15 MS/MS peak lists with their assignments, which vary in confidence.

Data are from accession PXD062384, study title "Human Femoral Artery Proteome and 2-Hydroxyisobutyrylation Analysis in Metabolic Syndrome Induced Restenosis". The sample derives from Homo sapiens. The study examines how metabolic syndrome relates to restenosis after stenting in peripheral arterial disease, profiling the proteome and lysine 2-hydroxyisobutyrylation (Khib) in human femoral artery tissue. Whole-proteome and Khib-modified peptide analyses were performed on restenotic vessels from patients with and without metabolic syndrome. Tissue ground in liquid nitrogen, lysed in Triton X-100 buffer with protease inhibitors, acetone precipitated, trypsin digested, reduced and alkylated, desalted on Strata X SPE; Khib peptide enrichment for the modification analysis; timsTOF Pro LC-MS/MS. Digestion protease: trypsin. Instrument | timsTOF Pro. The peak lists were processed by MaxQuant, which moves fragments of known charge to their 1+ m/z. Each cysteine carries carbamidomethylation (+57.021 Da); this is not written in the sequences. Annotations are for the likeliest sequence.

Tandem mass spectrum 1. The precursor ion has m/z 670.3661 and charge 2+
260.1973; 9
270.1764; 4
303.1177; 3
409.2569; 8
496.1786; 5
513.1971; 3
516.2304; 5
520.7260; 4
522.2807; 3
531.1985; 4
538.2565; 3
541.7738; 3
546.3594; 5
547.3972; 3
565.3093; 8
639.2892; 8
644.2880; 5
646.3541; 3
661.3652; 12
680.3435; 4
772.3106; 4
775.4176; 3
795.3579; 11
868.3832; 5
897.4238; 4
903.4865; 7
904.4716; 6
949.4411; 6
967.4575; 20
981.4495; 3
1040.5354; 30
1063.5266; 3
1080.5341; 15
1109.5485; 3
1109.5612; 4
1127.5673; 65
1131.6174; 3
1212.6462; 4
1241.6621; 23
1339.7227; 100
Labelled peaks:
* 260.1973 = y2
* 496.1786 = int. HQDD
* 565.3093 = b5
* 661.3652 = precursor-H2O(2+)
* 680.3435 = b6
* 775.4176 = y7
* 795.3579 = b7
* 903.4865 = y8
* 949.4411 = b9-H2O
* 967.4575 = b9
* 1040.5354 = y9
* 1063.5266 = b10-NH3
* 1080.5341 = b10
* 1109.5612 = y10-H2O
* 1127.5673 = y10
* 1339.7227 = precursor
Sequence: VLSHQDDTALLK
Estimated confidence: 0.99
Matched intensity: 71%
Protein: Cullin-5 (CUL5, Q93034)
Measured neutral mass: 1338.718 Da

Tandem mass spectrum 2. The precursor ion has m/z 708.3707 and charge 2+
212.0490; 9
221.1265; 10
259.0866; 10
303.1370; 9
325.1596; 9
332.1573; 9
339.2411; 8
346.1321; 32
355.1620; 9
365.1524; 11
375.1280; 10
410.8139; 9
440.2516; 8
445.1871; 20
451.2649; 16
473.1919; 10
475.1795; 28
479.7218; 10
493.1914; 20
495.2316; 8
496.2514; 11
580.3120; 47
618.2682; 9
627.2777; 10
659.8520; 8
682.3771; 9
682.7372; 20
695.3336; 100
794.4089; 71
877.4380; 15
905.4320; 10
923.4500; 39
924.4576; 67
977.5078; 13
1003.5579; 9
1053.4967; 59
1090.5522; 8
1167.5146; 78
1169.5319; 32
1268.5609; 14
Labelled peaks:
* 440.2516 = b4
* 627.2777 = y5
* 877.4380 = y7
Sequence: TPIQVLHEYGMK
Estimated confidence: 0.90
Matched intensity: 4%
Protein: Interferon-inducible double-stranded RNA-dependent protein kinase activator A (PRKRA, O75569)
Measured neutral mass: 1414.727 Da

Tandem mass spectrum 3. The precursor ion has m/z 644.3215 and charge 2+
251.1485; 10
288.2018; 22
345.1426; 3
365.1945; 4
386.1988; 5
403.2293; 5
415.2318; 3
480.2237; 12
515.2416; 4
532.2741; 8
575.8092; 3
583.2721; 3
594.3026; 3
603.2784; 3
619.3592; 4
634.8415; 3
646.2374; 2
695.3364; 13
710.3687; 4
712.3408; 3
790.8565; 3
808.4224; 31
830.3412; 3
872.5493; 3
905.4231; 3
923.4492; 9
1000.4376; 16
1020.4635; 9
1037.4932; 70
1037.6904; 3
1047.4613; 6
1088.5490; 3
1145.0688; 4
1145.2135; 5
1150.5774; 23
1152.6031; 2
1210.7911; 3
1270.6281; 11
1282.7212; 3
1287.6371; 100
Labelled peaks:
* 251.1485 = b2
* 288.2018 = y2
* 365.1945 = b3
* 403.2293 = y3
* 480.2237 = b4
* 515.2416 = y4-NH3
* 532.2741 = y4
* 695.3364 = y5
* 808.4224 = y6
* 923.4492 = y7
* 1000.4376 = b8
* 1020.4635 = y8-NH3
* 1037.4932 = y8
* 1150.5774 = y9
* 1287.6371 = precursor
Sequence: HINDLYEDLR
Estimated confidence: 0.99
Matched intensity: 79%
Protein: Microtubule-actin cross-linking factor 1, isoforms 1/2/3/4/5 (MACF1, Q9UPN3)
Measured neutral mass: 1286.628 Da

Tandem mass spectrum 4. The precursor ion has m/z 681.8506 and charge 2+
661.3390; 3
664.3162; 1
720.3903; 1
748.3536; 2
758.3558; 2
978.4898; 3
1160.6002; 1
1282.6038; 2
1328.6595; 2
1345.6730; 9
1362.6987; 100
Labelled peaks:
* 978.4898 = y8
* 1362.6987 = precursor
Sequence: RLDLMMNVNTR
Estimated confidence: 0.60
Measured neutral mass: 1361.687 Da

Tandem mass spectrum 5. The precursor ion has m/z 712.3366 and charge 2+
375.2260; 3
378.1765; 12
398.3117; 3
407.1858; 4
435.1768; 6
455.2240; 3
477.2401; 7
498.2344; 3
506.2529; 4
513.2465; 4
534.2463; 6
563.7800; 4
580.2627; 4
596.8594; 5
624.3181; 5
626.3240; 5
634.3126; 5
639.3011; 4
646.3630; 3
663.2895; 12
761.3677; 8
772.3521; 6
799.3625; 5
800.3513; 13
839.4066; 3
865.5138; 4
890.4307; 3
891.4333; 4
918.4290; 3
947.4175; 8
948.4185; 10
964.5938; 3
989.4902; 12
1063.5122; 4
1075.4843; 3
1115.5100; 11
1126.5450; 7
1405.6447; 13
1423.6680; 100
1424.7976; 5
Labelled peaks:
* 378.1765 = y3
* 407.1858 = a3
* 435.1768 = b3
* 477.2401 = y4
* 506.2529 = a4
* 513.2465 = int. VEHF
* 534.2463 = b4
* 563.7800 = y9(2+)
* 624.3181 = y5
* 663.2895 = b5
* 761.3677 = y6
* 772.3521 = a6
* 800.3513 = b6
* 890.4307 = y7
* 947.4175 = b7
* 989.4902 = y8
* 1126.5450 = y9
* 1423.6680 = precursor
Sequence: (pyro)-QWHVEHFVCAK
Estimated confidence: 0.90
Matched intensity: 67%
Measured neutral mass: 1422.659 Da

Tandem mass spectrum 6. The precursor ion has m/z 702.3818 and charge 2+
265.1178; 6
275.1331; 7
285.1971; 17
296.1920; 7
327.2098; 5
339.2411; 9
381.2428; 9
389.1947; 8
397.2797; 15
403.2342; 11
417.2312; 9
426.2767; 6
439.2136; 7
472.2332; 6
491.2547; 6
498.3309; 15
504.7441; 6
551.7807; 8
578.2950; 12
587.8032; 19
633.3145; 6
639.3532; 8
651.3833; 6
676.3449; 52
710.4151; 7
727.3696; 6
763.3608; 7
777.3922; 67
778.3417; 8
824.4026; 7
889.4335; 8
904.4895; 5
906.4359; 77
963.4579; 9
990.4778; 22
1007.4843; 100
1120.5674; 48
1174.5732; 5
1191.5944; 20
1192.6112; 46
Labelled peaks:
* 389.1947 = y6(2+)
* 397.2797 = b4
* 403.2342 = y3
* 498.3309 = b5
* 551.7807 = y9-H2O(2+)
* 676.3449 = y5
* 710.4151 = b7-H2O
* 777.3922 = y6
* 906.4359 = y7
* 1007.4843 = y8
* 1120.5674 = y9
* 1174.5732 = y10-NH3
* 1191.5944 = y10
Sequence: VLALTETCLVER
Estimated confidence: 0.99
Matched intensity: 62%
Protein: DnaJ homolog subfamily C member 13 (DNAJC13, O75165)
Measured neutral mass: 1402.749 Da

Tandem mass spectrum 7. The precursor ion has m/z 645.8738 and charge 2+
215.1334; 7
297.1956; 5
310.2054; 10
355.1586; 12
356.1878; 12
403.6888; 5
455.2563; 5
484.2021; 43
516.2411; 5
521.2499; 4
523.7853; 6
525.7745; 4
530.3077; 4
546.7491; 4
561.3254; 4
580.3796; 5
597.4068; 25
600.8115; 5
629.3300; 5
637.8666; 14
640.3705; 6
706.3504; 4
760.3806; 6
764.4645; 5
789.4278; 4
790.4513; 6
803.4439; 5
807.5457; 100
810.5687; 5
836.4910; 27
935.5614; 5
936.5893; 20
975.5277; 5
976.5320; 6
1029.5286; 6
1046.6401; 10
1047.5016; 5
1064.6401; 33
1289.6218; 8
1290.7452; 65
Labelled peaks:
* 455.2563 = b5
* 640.3705 = y6
* 836.4910 = y8
* 935.5614 = y9
* 1290.7452 = precursor
Sequence: NAGLVPVPELPGK
Estimated confidence: 0.90
Matched intensity: 21%
Protein: Sorting nexin-11 (SNX11, Q9Y5W9)
Measured neutral mass: 1289.733 Da

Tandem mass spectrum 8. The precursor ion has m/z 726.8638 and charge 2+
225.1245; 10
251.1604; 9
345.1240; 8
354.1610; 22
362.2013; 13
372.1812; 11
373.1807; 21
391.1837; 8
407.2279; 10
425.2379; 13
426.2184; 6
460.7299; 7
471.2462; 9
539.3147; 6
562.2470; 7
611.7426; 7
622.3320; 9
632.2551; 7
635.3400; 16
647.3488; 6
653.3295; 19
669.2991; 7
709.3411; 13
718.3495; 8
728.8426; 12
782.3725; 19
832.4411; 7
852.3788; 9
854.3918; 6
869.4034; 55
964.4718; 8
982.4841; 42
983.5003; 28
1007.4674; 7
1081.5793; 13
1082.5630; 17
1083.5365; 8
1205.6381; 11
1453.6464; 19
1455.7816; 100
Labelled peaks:
* 225.1245 = b2-H2O
* 354.1610 = b3-H2O
* 362.2013 = y3
* 372.1812 = b3
* 471.2462 = b4
* 653.3295 = y5
* 718.3495 = precursor-NH3(2+)
* 782.3725 = y6
* 852.3788 = y7-NH3
* 869.4034 = y7
* 964.4718 = y8-H2O
* 982.4841 = y8
Sequence: ELEVLSEQYSQK
Estimated confidence: 0.99
Matched intensity: 37%
Protein: Myosin phosphatase Rho-interacting protein (MPRIP, Q6WCQ1)
Measured neutral mass: 1451.713 Da

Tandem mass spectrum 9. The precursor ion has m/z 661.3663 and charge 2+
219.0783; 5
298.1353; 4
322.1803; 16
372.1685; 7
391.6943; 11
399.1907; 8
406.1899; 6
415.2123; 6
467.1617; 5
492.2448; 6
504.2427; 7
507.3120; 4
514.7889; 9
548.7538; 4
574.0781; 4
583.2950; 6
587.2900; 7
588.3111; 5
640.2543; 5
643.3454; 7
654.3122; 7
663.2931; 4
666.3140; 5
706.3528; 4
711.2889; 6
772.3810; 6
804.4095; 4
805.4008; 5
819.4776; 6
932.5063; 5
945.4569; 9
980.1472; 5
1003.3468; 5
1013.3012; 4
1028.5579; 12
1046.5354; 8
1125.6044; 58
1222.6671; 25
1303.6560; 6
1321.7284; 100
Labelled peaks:
* 514.7889 = y9(2+)
* 706.3528 = y6
* 1028.5579 = y9
* 1125.6044 = y10
* 1222.6671 = y11
* 1321.7284 = precursor
Sequence: VPPPKPATPDFR
Estimated confidence: 0.90
Matched intensity: 50%
Protein: Myosin light chain kinase, smooth muscle (MYLK, Q15746)
Measured neutral mass: 1320.718 Da

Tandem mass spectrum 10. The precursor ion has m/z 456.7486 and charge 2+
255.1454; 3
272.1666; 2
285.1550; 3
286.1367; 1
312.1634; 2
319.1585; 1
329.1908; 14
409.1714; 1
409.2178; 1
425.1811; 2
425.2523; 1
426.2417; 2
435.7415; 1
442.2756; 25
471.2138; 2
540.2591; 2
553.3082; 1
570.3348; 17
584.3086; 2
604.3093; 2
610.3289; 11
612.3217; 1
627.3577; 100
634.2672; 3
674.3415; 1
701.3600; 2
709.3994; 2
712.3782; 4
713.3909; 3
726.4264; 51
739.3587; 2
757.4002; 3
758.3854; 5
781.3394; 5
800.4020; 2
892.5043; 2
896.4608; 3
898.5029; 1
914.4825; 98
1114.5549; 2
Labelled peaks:
* 255.1454 = y2-NH3
* 272.1666 = y2
* 285.1550 = int. VGQ
* 286.1367 = b3
* 312.1634 = y3-NH3
* 329.1908 = y3
* 425.2523 = y4-NH3
* 442.2756 = y4
* 471.2138 = b5
* 553.3082 = y5-NH3
* 570.3348 = y5
* 584.3086 = b6
* 610.3289 = y6-NH3
* 627.3577 = y6
* 709.3994 = y7-NH3
* 726.4264 = y7
Sequence: GEVGQIGPR
Estimated confidence: 0.99
Matched intensity: 61%
Protein: Collagen alpha-1(XI) chain (COL11A1, P12107)
Measured neutral mass: 911.483 Da

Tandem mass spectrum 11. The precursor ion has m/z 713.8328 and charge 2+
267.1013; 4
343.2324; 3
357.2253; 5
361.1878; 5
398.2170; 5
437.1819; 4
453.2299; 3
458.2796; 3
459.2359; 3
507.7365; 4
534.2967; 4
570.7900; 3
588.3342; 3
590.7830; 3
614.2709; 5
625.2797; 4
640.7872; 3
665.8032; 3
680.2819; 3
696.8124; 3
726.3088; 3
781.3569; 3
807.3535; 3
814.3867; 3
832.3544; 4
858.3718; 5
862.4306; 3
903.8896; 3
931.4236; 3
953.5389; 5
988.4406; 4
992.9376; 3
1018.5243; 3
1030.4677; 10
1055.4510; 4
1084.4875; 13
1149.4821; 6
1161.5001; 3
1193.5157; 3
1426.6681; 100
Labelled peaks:
* 357.2253 = b3
* 640.7872 = b11(2+)
* 726.3088 = y6-H2O
* 814.3867 = b7
* 858.3718 = y7
* 1030.4677 = b9
* 1193.5157 = b10
* 1426.6681 = precursor
Sequence: SIRPDNMSEYSK
Estimated confidence: 0.90
Matched intensity: 51%
Measured neutral mass: 1425.651 Da

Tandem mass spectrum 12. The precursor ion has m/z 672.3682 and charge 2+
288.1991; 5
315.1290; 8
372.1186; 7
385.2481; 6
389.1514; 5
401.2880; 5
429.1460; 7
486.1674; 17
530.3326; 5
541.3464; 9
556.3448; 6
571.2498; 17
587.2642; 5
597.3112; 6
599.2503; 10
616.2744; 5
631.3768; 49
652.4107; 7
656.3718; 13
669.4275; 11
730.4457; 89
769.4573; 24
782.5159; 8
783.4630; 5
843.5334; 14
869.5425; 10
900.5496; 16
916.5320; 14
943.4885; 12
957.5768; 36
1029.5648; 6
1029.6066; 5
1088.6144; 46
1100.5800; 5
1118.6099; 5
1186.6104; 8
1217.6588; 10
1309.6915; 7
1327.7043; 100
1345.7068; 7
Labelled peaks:
* 288.1991 = y2
* 315.1290 = b3
* 385.2481 = y3
* 541.3464 = y5
* 656.3718 = y6
* 769.4573 = y7
* 916.5320 = y8
* 1029.6066 = y9
Sequence: AQDLFLDGVPLR
Estimated confidence: 0.90
Matched intensity: 13%
Protein: E3 ubiquitin-protein ligase RNF213 (RNF213, Q63HN8)
Measured neutral mass: 1342.722 Da

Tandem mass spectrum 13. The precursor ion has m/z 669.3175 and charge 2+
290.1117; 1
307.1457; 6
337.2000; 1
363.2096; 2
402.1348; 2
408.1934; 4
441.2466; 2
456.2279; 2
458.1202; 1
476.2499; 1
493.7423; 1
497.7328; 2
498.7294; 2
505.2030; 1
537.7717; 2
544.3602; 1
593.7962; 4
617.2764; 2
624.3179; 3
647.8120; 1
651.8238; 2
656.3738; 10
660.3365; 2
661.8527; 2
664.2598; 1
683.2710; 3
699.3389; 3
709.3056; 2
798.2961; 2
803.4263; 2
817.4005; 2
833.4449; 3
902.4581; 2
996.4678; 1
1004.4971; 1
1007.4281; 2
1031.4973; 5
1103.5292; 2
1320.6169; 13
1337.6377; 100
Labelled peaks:
* 290.1117 = y2-NH3
* 307.1457 = y2
* 408.1934 = y3
* 505.2030 = y4-NH3
* 656.3738 = b6
* 664.2598 = y5-H2O
* 1031.4973 = b9
* 1337.6377 = precursor
Sequence: RGTILDCNTCK
Estimated confidence: 0.90
Matched intensity: 64%
Protein: Integrin alpha-1 (ITGA1, P56199)
Measured neutral mass: 1336.620 Da

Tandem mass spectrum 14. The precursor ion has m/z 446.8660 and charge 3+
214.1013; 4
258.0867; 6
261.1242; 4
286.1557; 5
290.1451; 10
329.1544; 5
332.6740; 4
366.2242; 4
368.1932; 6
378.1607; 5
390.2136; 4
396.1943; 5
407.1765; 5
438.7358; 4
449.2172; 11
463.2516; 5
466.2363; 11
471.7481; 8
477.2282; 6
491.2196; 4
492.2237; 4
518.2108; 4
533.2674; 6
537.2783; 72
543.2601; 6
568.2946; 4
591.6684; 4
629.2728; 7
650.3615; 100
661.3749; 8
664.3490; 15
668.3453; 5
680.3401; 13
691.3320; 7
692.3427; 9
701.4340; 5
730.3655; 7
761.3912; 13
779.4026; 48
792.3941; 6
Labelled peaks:
* 290.1451 = y2
* 491.2196 = y8(2+)
* 533.2674 = y4
* 680.3401 = y5
Sequence: EDLDDAFKDDR
Estimated confidence: 0.90
Matched intensity: 7%
Protein: Tensin-1 (TNS1, Q9HBL0)
Measured neutral mass: 1337.576 Da

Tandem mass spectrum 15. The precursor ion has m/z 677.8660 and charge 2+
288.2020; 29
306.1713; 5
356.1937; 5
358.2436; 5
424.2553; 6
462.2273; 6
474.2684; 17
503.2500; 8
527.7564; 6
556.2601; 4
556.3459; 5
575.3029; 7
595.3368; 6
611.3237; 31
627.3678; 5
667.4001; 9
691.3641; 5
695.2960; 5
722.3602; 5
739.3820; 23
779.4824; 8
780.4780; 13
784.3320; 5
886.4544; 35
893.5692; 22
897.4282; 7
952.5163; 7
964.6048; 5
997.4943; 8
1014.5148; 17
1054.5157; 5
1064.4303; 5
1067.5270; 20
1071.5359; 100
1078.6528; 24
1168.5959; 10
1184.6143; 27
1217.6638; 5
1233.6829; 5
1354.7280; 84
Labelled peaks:
* 288.2020 = y2
* 474.2684 = y4
* 527.7564 = y9-NH3(2+)
* 611.3237 = y5
* 722.3602 = y6-NH3
* 739.3820 = y6
* 886.4544 = y7
* 952.5163 = b9
* 997.4943 = y8-NH3
* 1014.5148 = y8
* 1054.5157 = y9-NH3
* 1067.5270 = b10
* 1071.5359 = y9
* 1184.6143 = y10
* 1354.7280 = precursor
Sequence: GLIGQFQHADIR
Estimated confidence: 0.99
Matched intensity: 68%
Protein: Inter-alpha-trypsin inhibitor heavy chain H6 (ITIH6, Q6UXX5)
Measured neutral mass: 1353.717 Da